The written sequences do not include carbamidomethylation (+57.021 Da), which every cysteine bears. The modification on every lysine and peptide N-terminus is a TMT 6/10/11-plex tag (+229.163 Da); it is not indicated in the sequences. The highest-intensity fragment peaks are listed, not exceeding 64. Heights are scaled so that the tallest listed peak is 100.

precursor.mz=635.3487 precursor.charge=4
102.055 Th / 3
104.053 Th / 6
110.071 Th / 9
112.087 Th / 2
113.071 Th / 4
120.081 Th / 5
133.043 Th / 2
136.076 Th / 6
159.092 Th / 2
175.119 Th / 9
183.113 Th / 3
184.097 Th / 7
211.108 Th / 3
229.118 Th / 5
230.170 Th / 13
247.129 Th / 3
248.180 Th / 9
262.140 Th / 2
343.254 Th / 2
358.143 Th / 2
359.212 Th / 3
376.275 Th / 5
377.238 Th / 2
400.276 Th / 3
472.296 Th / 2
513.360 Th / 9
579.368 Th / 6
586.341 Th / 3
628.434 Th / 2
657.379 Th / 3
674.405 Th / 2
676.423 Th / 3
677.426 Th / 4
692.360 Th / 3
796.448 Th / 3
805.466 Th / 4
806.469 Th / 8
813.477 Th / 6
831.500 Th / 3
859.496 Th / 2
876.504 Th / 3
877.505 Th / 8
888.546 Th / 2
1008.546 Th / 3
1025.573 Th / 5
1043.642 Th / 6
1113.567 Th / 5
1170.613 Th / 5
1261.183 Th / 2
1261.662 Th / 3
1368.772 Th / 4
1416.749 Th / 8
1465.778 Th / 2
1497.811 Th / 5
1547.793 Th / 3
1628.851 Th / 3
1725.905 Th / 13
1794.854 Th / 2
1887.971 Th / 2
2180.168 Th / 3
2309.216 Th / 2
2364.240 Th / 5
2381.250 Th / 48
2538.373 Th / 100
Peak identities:
175.119,y1 +R
1368.772,y9
1497.811,y10 +E
1628.851,y11 +M
1725.905,y12 +P
2180.168,y16
359.212,b1 +E
472.296,b2 +L
586.341,b3 +N
657.379,b4 +A
813.477,b5 +R
1170.613,b8 +PME
1416.749,b10 +VF
1547.793,b11 +M
1794.854,b13 +CS
628.434,y3-NH3
796.448,b5-NH3
2538.373,prec
358.143,internal PME
102.055,Imm-E
104.053,Imm-M
112.087,Imm-R-NH3
120.081,Imm-F
133.043,Imm-C(cam)
230.170,tag ion
Peptide candidates:
1) ELNARPMEVFMCSVLKR (very strong)
Mods: only the fixed ones
Chemical formula: C105[13C]8H190N28[15N]2O29S3
Calculated mass: 2537.3686 Da
Share of listed intensity explained: 50%
Cleavages seen: 12 of 16
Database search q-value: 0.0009
Protein match: Small COPII coat GTPase SAR1A (SAR1A, Q9NR31)
Measured neutral mass: 2537.366 Da
Residues whose order the peaks leave open: V9-F10, C12-S13, V14-K16

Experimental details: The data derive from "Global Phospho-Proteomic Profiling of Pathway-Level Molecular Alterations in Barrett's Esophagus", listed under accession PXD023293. Material from Homo sapiens was analysed. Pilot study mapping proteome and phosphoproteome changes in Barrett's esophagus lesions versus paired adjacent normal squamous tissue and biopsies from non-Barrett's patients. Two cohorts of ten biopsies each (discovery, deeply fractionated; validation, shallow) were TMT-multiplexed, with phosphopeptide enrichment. The digesting enzyme was trypsin. Acquisition instrument: Q Exactive HF-X. These are deconvoluted peaks, so an ion of higher charge, the precursor included, can appear at its 1+ m/z.